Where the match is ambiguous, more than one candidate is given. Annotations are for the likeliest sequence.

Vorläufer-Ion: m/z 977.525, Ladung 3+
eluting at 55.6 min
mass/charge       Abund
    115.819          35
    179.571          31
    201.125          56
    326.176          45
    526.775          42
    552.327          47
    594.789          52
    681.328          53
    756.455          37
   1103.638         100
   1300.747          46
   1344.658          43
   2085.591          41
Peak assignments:
1103.638 → y10
201.125 → b2
552.327 → y10++
326.176 → internal PVE
1344.658 → b12
Proposed peptide: TVMVQEPFSPVELLQEPVLLFQGMAK
Confidence in the match: weak

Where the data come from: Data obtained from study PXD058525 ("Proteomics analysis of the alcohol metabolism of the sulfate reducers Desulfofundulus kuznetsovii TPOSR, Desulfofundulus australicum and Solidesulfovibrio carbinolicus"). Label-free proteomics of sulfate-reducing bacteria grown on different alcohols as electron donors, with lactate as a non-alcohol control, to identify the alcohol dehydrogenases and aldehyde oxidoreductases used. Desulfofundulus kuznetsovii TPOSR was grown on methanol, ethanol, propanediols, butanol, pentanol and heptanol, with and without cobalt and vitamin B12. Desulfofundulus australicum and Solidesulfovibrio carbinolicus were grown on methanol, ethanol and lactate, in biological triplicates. Conditions of this sample: material: cells; genotype: wild type; treatment: electron donor: ethanol; dose: 20 mM; medium: sulfate basal medium with cobalt and vitamin B12; time: mid-exponential phase. The protease here was trypsin. Instrument and fragmentation method: Orbitrap Exploris 480, HCD.